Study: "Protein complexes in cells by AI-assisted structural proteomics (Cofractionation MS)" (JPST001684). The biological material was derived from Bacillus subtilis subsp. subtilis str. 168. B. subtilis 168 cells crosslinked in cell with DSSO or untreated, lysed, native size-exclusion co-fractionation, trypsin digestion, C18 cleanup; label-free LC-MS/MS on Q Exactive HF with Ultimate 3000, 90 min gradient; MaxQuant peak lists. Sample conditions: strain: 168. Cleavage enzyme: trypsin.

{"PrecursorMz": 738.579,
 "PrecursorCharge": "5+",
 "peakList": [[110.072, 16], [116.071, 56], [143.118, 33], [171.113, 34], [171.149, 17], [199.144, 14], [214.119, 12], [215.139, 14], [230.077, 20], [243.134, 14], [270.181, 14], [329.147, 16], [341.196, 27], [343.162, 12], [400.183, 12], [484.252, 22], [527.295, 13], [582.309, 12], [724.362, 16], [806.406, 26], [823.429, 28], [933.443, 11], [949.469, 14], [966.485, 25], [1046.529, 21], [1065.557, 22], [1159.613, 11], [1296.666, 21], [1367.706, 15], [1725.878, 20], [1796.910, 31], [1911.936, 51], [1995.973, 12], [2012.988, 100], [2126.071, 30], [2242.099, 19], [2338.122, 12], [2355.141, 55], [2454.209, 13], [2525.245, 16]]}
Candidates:
  AALNNPE(me)VE(me)VVAVNDLTDANMLAHLLQYDSVHGK (very likely)
Modifications: methylation on E7 and methylation on E9
Calculated monoisotopic mass: 3687.8567 Da
Bond coverage: 20 of 33
From protein: Glyceraldehyde-3-phosphate dehydrogenase 1 (gapA, P09124)
Location: 20-53
Species: Bacillus subtilis
Measured neutral mass: 3687.859 Da
Peak labels:
- 110.07: Imm-H
- 143.12: internal VA-CO
- 171.11: internal VA
- 171.15: internal VV-CO
- 199.14: internal VV
- 214.12: internal VN
- 215.14: internal LT
- 230.08: internal ND
- 243.13: internal E(me)V
- 270.18: internal VVA
- 329.15: internal VND
- 341.20: y3
- 343.16: internal NDL
- 400.18: internal AVND
- 484.25: b5
- 527.30: y5
- 582.31: internal PE(me)VE(me)V
- 724.36: b7
- 823.43: b8
- 933.44: y8
- 949.47: b9-NH3
- 966.49: b9
- 1046.53: y9
- 1065.56: b10
- 1159.61: y10
- 1296.67: y11
- 1367.71: y12
- 1725.88: y15
- 1796.91: y16
- 1911.94: y17
- 1995.97: y18-NH3
- 2012.99: y18
- 2126.07: y19
- 2338.12: y21-NH3
- 2355.14: y21
- 2454.21: y22
- 2525.25: y23